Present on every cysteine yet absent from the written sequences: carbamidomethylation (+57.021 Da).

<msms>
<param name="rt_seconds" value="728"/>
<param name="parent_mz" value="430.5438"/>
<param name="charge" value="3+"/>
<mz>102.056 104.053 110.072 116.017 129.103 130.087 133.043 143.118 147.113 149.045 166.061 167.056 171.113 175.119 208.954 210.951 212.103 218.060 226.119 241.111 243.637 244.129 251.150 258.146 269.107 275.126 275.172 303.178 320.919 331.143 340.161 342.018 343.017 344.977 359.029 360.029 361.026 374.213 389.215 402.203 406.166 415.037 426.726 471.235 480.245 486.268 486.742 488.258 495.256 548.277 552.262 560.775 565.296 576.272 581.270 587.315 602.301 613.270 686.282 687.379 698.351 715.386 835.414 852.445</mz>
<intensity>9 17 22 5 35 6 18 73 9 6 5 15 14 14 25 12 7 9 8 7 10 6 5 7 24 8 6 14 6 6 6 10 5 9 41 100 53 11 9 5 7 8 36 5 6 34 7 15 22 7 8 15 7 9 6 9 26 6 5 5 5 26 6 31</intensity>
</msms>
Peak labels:
y1 +K 147.113
y2 +Q 275.172
y3 +N 389.215
y4 +P 486.268
y4++ 243.637
y5 +T 587.315
y8++ +DKE 480.245
y10++ +GL 565.296
b2 +CG 218.060
b3 +L 331.143
y1-H2O 129.103
y1-NH3 130.087
y2-NH3 258.146
y6-H2O 698.351
y8-H2O++ 471.235
b6-NH3 686.282
a1 133.043
imm(E) 102.056
Peptide call: CGLDKETPNQK
P(correct): 99%
Could also be: none
Chemical formula: C52H88N16O20S | Error: +1.1 ppm | Protein match: Deubiquitinase MYSM1 (MYSM1, Q5VVJ2) | Order not fixed by the main ion series: D4-E6
Looks chimeric with: GLMHHLNNAQR (3+, m/z 430.89): b2 171.113, y1 175.119, y2 303.178, y3 374.213, y4 488.258, b5 576.272, y5 602.301, y6 715.386, y7 852.445

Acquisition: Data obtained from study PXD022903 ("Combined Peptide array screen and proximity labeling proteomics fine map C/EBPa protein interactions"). The material is from Homo sapiens. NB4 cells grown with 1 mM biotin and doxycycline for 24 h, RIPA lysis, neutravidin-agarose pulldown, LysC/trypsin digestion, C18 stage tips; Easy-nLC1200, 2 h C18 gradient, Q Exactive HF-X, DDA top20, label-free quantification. Experimental condition: strain: NB4; material: cells; extract: neutravidin pulldown of biotinylated proteins; method: BioID, label-free DDA, Q Exactive HF-X. Proteolysis was carried out with trypsin. The fragments were produced by HCD.